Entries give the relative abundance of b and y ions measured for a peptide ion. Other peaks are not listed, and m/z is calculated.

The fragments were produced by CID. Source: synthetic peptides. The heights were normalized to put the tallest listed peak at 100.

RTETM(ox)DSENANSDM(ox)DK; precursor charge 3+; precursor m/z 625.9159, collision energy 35
#1 258.156 / 1 [b_2+]
#2 262.140 / 2 [y_2+]
#3 318.145 / 1 [b_5++]
#4 363.142 / 3 [y_6++]
#5 375.658 / 2 [b_6++]
#6 387.199 / 3 [b_3+]
#7 398.661 / 2 [y_7++]
#8 409.175 / 3 [y_3+]
#9 419.174 / 8 [b_7++]
#10 455.682 / 13 [y_8++]
#11 483.695 / 12 [b_8++]
#12 488.246 / 3 [b_4+]
#13 520.203 / 3 [y_9++]
#14 524.202 / 10 [y_4+]
#15 540.717 / 25 [b_9++]
#16 563.719 / 2 [y_10++]
#17 576.235 / 100 [b_10++]
#18 611.234 / 26 [y_5+]
#19 621.233 / 1 [y_11++]
#20 633.257 / 2 [b_11++]
#21 635.282 / 6 [b_5+]
#22 676.773 / 13 [b_12++]
#23 694.751 / 1 [y_12++]
#24 725.277 / 46 [y_6+]
#25 734.286 / 3 [b_13++]
#26 745.274 / 1 [y_13++]
#27 750.309 / 11 [b_6+]
#28 796.314 / 15 [y_7+]
#29 807.804 / 6 [b_14++]
#30 809.796 / 1 [y_14++]
#31 837.341 / 8 [b_7+]
#32 865.317 / 4 [b_15++]
#33 910.357 / 19 [y_8+]
#34 966.383 / 12 [b_8+]
#35 1039.400 / 4 [y_9+]
#36 1080.426 / 2 [b_9+]
#37 1126.432 / 1 [y_10+]
#38 1151.463 / 3 [b_10+]
#39 1241.459 / 1 [y_11+]
#40 1352.538 / 1 [b_12+]

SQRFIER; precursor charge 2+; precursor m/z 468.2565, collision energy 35
#1 175.119 / 51 [y_1+]
#2 216.098 / 9 [b_2+]
#3 260.137 / 2 [b_4++]
#4 304.162 / 10 [y_2+]
#5 316.679 / 1 [b_5++]
#6 360.711 / 8 [y_5++]
#7 372.199 / 15 [b_3+]
#8 381.201 / 1 [b_6++]
#9 417.246 / 14 [y_3+]
#10 424.741 / 5 [y_6++]
#11 519.267 / 6 [b_4+]
#12 564.314 / 41 [y_4+]
#13 632.352 / 25 [b_5+]
#14 720.415 / 1 [y_5+]
#15 761.394 / 100 [b_6+]
#16 848.474 / 1 [y_6+]

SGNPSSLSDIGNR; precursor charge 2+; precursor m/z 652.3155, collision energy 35
#1 259.104 / 4 [b_3+]
#2 289.162 / 3 [y_2+]
#3 331.167 / 1 [y_6++]
#4 346.183 / 22 [y_3+]
#5 356.156 / 2 [b_4+]
#6 431.225 / 1 [y_8++]
#7 443.188 / 4 [b_5+]
#8 459.267 / 21 [y_4+]
#9 523.267 / 100 [y_10++]
#10 530.221 / 4 [b_6+]
#11 574.294 / 13 [y_5+]
#12 580.289 / 14 [y_11++]
#13 643.305 / 42 [b_7+]
#14 661.326 / 38 [y_6+]
#15 730.337 / 5 [b_8+]
#16 774.410 / 20 [y_7+]
#17 845.364 / 9 [b_9+]
#18 861.442 / 16 [y_8+]
#19 948.474 / 8 [y_9+]
#20 958.448 / 11 [b_10+]
#21 1015.469 / 2 [b_11+]
#22 1045.527 / 49 [y_10+]
#23 1129.512 / 2 [b_12+]
#24 1159.570 / 1 [y_11+]

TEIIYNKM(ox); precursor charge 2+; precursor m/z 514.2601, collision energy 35
#1 166.053 / 5 [y_1+]
#2 231.098 / 80 [b_2+]
#3 286.131 / 1 [y_4++]
#4 294.148 / 5 [y_2+]
#5 342.673 / 1 [y_5++]
#6 344.182 / 58 [b_3+]
#7 399.215 / 14 [y_6++]
#8 408.191 / 20 [y_3+]
#9 431.737 / 1 [b_7++]
#10 457.266 / 37 [b_4+]
#11 463.736 / 1 [y_7++]
#12 571.254 / 98 [y_4+]
#13 620.329 / 9 [b_5+]
#14 684.339 / 87 [y_5+]
#15 734.372 / 4 [b_6+]
#16 797.423 / 100 [y_6+]
#17 862.467 / 15 [b_7+]
#18 926.465 / 1 [y_7+]

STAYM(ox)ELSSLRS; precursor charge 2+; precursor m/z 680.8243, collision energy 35
#1 260.124 / 1 [b_3+]
#2 262.151 / 11 [y_2+]
#3 375.235 / 6 [y_3+]
#4 396.217 / 1 [y_7++]
#5 423.187 / 2 [b_4+]
#6 462.267 / 20 [y_4+]
#7 469.734 / 2 [y_8++]
#8 549.299 / 33 [y_5+]
#9 551.266 / 7 [y_9++]
#10 570.223 / 3 [b_5+]
#11 586.784 / 10 [y_10++]
#12 628.303 / 100 [b_11++]
#13 637.308 / 2 [y_11++]
#14 662.383 / 18 [y_6+]
#15 699.265 / 3 [b_6+]
#16 791.426 / 15 [y_7+]
#17 812.349 / 11 [b_7+]
#18 899.382 / 7 [b_8+]
#19 938.461 / 16 [y_8+]
#20 986.414 / 2 [b_9+]
#21 1099.498 / 5 [b_10+]
#22 1101.525 / 9 [y_9+]
#23 1172.562 / 5 [y_10+]
#24 1255.599 / 1 [b_11+]
#25 1273.609 / 1 [y_11+]

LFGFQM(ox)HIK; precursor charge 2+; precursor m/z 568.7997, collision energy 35
#1 260.197 / 7 [y_2+]
#2 261.160 / 19 [b_2+]
#3 318.181 / 8 [b_3+]
#4 336.679 / 1 [y_5++]
#5 397.256 / 6 [y_3+]
#6 410.213 / 3 [y_6++]
#7 438.723 / 72 [y_7++]
#8 439.205 / 30 [b_7++]
#9 465.250 / 4 [b_4+]
#10 495.747 / 4 [b_8++]
#11 512.258 / 73 [y_8++]
#12 544.291 / 14 [y_4+]
#13 593.308 / 2 [b_5+]
#14 672.350 / 20 [y_5+]
#15 740.344 / 2 [b_6+]
#16 819.418 / 9 [y_6+]
#17 876.440 / 100 [y_7+]
#18 877.403 / 52 [b_7+]
#19 990.487 / 23 [b_8+]
#20 1023.508 / 3 [y_8+]

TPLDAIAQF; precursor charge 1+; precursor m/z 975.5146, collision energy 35
#1 294.145 / 2 [y_2+]
#2 312.192 / 1 [b_3+]
#3 365.182 / 2 [y_3+]
#4 427.219 / 7 [b_4+]
#5 478.266 / 1 [y_4+]
#6 498.256 / 10 [b_5+]
#7 549.303 / 4 [y_5+]
#8 611.340 / 40 [b_6+]
#9 664.330 / 33 [y_6+]
#10 682.377 / 34 [b_7+]
#11 777.414 / 1 [y_7+]
#12 810.436 / 100 [b_8+]
#13 874.467 / 4 [y_8+]

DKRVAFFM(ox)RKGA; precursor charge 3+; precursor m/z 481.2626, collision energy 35
#1 147.076 / 3 [y_2+]
#2 200.619 / 2 [b_3++]
#3 216.140 / 3 [y_4++]
#4 244.129 / 3 [b_2+]
#5 250.153 / 1 [b_4++]
#6 275.171 / 5 [y_3+]
#7 285.672 / 5 [b_5++]
#8 289.658 / 4 [y_5++]
#9 363.192 / 12 [y_6++]
#10 400.230 / 16 [b_3+]
#11 431.272 / 28 [y_4+]
#12 432.740 / 53 [b_7++]
#13 436.726 / 100 [y_7++]
#14 472.245 / 38 [y_8++]
#15 499.299 / 9 [b_4+]
#16 506.258 / 3 [b_8++]
#17 521.779 / 6 [y_9++]
#18 570.336 / 19 [b_5+]
#19 578.308 / 27 [y_5+]
#20 584.308 / 9 [b_9++]
#21 599.829 / 27 [y_10++]
#22 648.356 / 24 [b_10++]
#23 676.866 / 44 [b_11++]
#24 717.404 / 23 [b_6+]
#25 725.376 / 26 [y_6+]
#26 864.473 / 4 [b_7+]
#27 872.445 / 6 [y_7+]
#28 943.482 / 1 [y_8+]
#29 1011.508 / 1 [b_8+]
#30 1042.550 / 1 [y_9+]
#31 1167.609 / 1 [b_9+]

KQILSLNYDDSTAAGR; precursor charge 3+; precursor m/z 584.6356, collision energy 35
#1 175.119 / 5 [y_1+]
#2 187.611 / 1 [y_4++]
#3 232.140 / 20 [y_2+]
#4 238.135 / 4 [y_5++]
#5 242.168 / 2 [b_4++]
#6 257.161 / 3 [b_2+]
#7 281.651 / 3 [y_6++]
#8 285.684 / 1 [b_5++]
#9 303.178 / 58 [y_3+]
#10 339.164 / 4 [y_7++]
#11 342.226 / 3 [b_6++]
#12 370.245 / 20 [b_3+]
#13 374.215 / 100 [y_4+]
#14 396.678 / 7 [y_8++]
#15 399.248 / 11 [b_7++]
#16 475.262 / 57 [y_5+]
#17 478.209 / 44 [y_9++]
#18 480.779 / 76 [b_8++]
#19 483.329 / 49 [b_4+]
#20 538.293 / 57 [b_9++]
#21 562.294 / 53 [y_6+]
#22 570.361 / 30 [b_5+]
#23 591.773 / 9 [y_11++]
#24 595.806 / 35 [b_10++]
#25 635.289 / 43 [y_12++]
#26 639.322 / 37 [b_11++]
#27 677.321 / 65 [y_7+]
#28 683.445 / 42 [b_6+]
#29 689.846 / 71 [b_12++]
#30 691.831 / 12 [y_13++]
#31 725.365 / 59 [b_13++]
#32 748.373 / 10 [y_14++]
#33 760.883 / 51 [b_14++]
#34 789.394 / 9 [b_15++]
#35 792.348 / 69 [y_8+]
#36 797.488 / 61 [b_7+]
#37 812.402 / 17 [y_15++]
#38 955.412 / 17 [y_9+]
#39 960.551 / 11 [b_8+]
#40 1069.454 / 3 [y_10+]
#41 1075.578 / 6 [b_9+]
#42 1182.539 / 1 [y_11+]
#43 1190.605 / 5 [b_10+]
#44 1269.571 / 1 [y_12+]
#45 1277.637 / 2 [b_11+]
#46 1378.685 / 1 [b_12+]
#47 1382.655 / 1 [y_13+]

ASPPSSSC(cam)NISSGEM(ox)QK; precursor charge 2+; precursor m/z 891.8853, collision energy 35
#1 256.129 / 1 [b_3+]
#2 275.171 / 1 [y_2+]
#3 353.182 / 1 [b_4+]
#4 422.207 / 1 [y_3+]
#5 440.214 / 1 [b_5+]
#6 505.235 / 1 [y_9++]
#7 527.246 / 1 [b_6+]
#8 551.249 / 1 [y_4+]
#9 585.250 / 1 [y_10++]
#10 608.271 / 1 [y_5+]
#11 614.278 / 1 [b_7+]
#12 672.282 / 1 [y_12++]
#13 695.303 / 1 [y_6+]
#14 715.798 / 1 [y_13++]
#15 764.324 / 1 [y_14++]
#16 774.309 / 1 [b_8+]
#17 782.335 / 4 [y_7+]
#18 812.851 / 100 [y_15++]
#19 856.367 / 1 [y_16++]
#20 895.419 / 1 [y_8+]
#21 1001.436 / 2 [b_10+]
#22 1009.462 / 1 [y_9+]
#23 1088.468 / 1 [b_11+]
#24 1169.493 / 1 [y_10+]
#25 1175.500 / 1 [b_12+]
#26 1232.521 / 1 [b_13+]
#27 1256.525 / 1 [y_11+]
#28 1343.557 / 1 [y_12+]
#29 1361.564 / 1 [b_14+]
#30 1430.589 / 1 [y_13+]
#31 1508.599 / 1 [b_15+]
#32 1527.641 / 2 [y_14+]
#33 1624.694 / 1 [y_15+]
#34 1636.658 / 1 [b_16+]

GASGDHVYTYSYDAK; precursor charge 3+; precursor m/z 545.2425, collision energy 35
#1 216.098 / 1 [b_3+]
#2 218.150 / 8 [y_2+]
#3 248.624 / 1 [y_4++]
#4 263.106 / 1 [b_6++]
#5 273.119 / 1 [b_4+]
#6 292.140 / 2 [y_5++]
#7 312.640 / 1 [b_7++]
#8 333.177 / 2 [y_3+]
#9 373.671 / 12 [y_6++]
#10 388.146 / 1 [b_5+]
#11 394.172 / 5 [b_8++]
#12 424.195 / 6 [y_7++]
#13 444.696 / 7 [b_9++]
#14 496.240 / 26 [y_4+]
#15 505.727 / 4 [y_8++]
#16 525.205 / 4 [b_6+]
#17 526.228 / 7 [b_10++]
#18 569.744 / 4 [b_11++]
#19 583.272 / 30 [y_5+]
#20 623.791 / 1 [y_10++]
#21 624.274 / 2 [b_7+]
#22 651.275 / 1 [b_12++]
#23 681.304 / 2 [y_11++]
#24 708.789 / 5 [b_13++]
#25 709.815 / 8 [y_12++]
#26 746.336 / 16 [y_6+]
#27 753.331 / 100 [y_13++]
#28 787.337 / 6 [b_8+]
#29 847.383 / 11 [y_7+]
#30 888.385 / 3 [b_9+]
#31 1010.447 / 2 [y_8+]
#32 1051.448 / 1 [b_10+]
#33 1109.515 / 1 [y_9+]
#34 1138.480 / 1 [b_11+]
#35 1246.574 / 1 [y_10+]